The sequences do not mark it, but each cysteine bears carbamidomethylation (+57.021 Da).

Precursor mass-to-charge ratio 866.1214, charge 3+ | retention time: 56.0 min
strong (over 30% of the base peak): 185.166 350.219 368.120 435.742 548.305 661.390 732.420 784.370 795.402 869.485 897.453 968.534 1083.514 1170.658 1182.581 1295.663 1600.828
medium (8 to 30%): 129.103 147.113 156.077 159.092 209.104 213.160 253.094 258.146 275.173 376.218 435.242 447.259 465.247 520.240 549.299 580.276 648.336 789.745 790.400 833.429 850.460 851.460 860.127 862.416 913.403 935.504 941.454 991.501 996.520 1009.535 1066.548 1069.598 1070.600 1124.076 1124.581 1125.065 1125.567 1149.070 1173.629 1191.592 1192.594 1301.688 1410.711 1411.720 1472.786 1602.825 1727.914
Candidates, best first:
- VIHDN(+0.98)FGIVEGLMTTVHAITATQK	98%
Modifications: deamidation on N5 | Matched intensity: 79% | Bond coverage: 22 of 23 | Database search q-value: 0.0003 | Taxon: Homo sapiens
Labelled peaks: 129.103 is y1-H2O, 147.113 is y1, 185.166 is a2, 209.104 is internal HA, 213.160 is b2, 253.094 is internal HD, 258.146 is y2-NH3, 275.173 is y2, 350.219 is b3, 368.120 is internal HDN(+0.98), 376.218 is y3, 435.242 is y8++, 435.742 is y8++ isotope, 447.259 is y4, 465.247 is b4, 548.305 is y5, 580.276 is b5, 648.336 is b12++, 661.390 is y6, 732.420 is y7, 784.370 is b7, 795.402 is y22+++, 850.460 is y16++, 851.460 is y8-H2O, 860.127 is precursor-H2O+++, 869.485 is y8, 897.453 is b8, 935.504 is y18++, 968.534 is y9, 996.520 is b9, 1066.548 is y20++, 1069.598 is y10, 1070.600 is y10 isotope, 1124.076 is y21++, 1124.581 is y21++ isotope, 1125.567 is b10, 1170.658 is y11, 1182.581 is b11, 1192.594 is y22++, 1295.663 is b12, 1301.688 is y12, 1600.828 is y15

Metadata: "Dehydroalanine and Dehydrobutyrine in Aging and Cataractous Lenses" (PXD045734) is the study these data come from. Derived from Homo sapiens. Recorded for this sample: material: lens fiber cells; extract: urea-insoluble fraction. Proteolysis: trypsin. The fragmentation method was HCD, and the measurements were made on Q Exactive.